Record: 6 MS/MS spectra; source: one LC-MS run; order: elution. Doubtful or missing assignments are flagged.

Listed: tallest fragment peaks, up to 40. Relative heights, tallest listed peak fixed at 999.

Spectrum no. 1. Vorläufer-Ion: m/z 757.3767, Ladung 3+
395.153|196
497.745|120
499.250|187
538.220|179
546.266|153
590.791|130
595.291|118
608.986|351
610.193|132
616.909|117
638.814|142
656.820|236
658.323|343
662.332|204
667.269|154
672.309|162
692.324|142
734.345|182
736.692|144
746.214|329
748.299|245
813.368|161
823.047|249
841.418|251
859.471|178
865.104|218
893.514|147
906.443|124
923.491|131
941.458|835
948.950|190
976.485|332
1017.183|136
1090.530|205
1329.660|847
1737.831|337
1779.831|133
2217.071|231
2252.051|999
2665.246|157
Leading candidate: ADEVKPAETPAANSDQTVAVKE (tentative)
Identified fragments:
546.266  b11-H2O++
590.791  b12++
638.814  b13-H2O++
656.820  y13-NH3++
941.458  b9
976.485  y9
1090.530  y10
1329.660  y13

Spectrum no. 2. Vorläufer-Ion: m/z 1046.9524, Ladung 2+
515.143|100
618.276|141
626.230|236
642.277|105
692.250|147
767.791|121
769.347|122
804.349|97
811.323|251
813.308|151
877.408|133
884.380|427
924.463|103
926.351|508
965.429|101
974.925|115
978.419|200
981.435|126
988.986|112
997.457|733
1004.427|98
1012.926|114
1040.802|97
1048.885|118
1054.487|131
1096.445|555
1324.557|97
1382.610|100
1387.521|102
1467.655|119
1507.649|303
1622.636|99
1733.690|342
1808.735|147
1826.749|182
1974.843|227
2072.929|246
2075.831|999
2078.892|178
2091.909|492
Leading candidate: NLPSDNQDLGLDGQEDDFT (fairly confident)
Monoisotopic mass: 2091.8869 Da; Termini: one end was not made by the enzyme; Order not fixed by the main ion series: N1-Q7, G13-Q14, E15-D17, F18-T19
Identified fragments:
626.230  y5
769.347  b7
811.323  y7
884.380  b8
926.351  y8
997.457  b9
1054.487  b10
1096.445  y10
1324.557  y12
1467.655  b14
1808.735  b17-H2O
1826.749  b17

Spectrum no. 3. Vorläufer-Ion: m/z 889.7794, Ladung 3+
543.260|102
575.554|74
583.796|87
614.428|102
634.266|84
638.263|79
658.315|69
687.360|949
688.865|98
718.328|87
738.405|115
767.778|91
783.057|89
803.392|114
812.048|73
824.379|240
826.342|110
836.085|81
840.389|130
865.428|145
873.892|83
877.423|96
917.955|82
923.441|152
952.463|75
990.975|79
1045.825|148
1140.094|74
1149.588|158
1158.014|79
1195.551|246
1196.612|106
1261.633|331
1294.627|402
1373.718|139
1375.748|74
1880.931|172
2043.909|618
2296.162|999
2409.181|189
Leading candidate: EEIPPADLSDQVPDTESETKILLQ (fairly confident)
Monoisotopic mass: 2666.3174 Da; Termini: one end was not made by the enzyme; Order not fixed by the main ion series: E1-I3, P4-L8, D10-Q11, P13-T19, K20-Q24
Identified fragments:
614.428  y5
687.360  y12++
865.428  b8
952.463  b9
1195.551  b11
1196.612  y22-NH3++
1294.627  b12
1373.718  y12
2296.162  y21

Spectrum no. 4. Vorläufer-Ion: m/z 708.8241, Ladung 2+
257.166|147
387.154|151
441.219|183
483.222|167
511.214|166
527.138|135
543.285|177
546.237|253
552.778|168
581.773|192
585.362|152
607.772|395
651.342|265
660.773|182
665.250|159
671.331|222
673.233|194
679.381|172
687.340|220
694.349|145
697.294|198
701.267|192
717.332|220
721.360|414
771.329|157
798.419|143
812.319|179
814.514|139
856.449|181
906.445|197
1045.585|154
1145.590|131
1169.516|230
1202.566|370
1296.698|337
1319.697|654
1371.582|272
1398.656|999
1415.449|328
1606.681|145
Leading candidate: FTDFWDYTPKP (tentative)
Identified fragments:
483.222  a4
511.214  b4
697.294  b5
812.319  b6
906.445  y7

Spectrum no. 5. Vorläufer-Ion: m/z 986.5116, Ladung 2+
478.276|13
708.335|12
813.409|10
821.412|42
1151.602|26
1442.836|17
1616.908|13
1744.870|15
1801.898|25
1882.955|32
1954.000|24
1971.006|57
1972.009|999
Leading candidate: AVGHLDDLPGALSALSDLHA (fairly confident)
Monoisotopic mass: 1971.0062 Da; Termini: one end was not made by the enzyme; Order not fixed by the main ion series: A1-V2, H4-L5, P9-L12, S13-H19
Identified fragments:
478.276  b5
708.335  b7
813.409  y8
821.412  b8
1151.602  y12
1744.870  y17
1801.898  y18
1882.955  b19
1972.009  p

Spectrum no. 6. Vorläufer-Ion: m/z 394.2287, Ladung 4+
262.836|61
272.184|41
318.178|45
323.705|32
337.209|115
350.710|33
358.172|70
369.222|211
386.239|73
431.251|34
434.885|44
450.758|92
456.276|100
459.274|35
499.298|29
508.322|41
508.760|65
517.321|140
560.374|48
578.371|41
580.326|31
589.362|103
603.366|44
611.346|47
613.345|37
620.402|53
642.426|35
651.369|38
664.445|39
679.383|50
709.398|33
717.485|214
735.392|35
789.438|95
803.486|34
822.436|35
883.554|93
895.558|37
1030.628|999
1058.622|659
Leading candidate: unknown

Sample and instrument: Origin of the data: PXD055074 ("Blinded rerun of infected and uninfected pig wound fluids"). organism=Sus scrofa domesticus. The peptides come from proteins digested with trypsin. The instrument used was timsTOF HT.